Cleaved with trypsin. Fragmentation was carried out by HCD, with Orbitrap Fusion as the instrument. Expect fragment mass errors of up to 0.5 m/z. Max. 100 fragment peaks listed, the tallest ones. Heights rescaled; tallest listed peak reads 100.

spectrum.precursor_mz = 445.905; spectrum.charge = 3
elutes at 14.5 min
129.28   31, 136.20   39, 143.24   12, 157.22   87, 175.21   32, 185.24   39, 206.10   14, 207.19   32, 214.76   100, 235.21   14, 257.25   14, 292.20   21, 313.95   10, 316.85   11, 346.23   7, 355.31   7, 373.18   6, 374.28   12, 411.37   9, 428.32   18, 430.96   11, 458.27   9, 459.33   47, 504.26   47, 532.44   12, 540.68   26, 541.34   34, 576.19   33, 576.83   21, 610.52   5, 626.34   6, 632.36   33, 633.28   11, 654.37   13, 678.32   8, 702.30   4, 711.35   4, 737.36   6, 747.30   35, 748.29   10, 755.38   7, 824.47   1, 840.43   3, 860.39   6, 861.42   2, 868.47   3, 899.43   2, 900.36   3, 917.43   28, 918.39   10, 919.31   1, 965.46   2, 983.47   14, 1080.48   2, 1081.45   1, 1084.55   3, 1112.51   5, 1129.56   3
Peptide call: ALAYGLDKGTGNR
Confidence: 99%
Competing matches: none close
Formula: C57H94N18O19
Specificity: one end was not made by the enzyme
Labelled peaks:
- immonium Y, 136.20
- a2 or y1-H2O, 157.22
- y1, 175.21
- b2, 185.24
- y6²⁺, 316.85
- y3, 346.23
- y7²⁺, 374.28
- y8²⁺, 430.96
- b5-H2O, 458.27
- y9²⁺, 459.33
- y5, 504.26
- y10²⁺, 540.68
- y11²⁺, 576.19
- y6, 632.36
- y6 isotope, 633.28
- y7, 747.30
- y7 isotope, 748.29
- y8, 860.39
- y8 isotope, 861.42
- y9-H2O, 899.43
- y9, 917.43
- y9 isotope, 918.39
- y10, 1080.48
- y10 isotope, 1081.45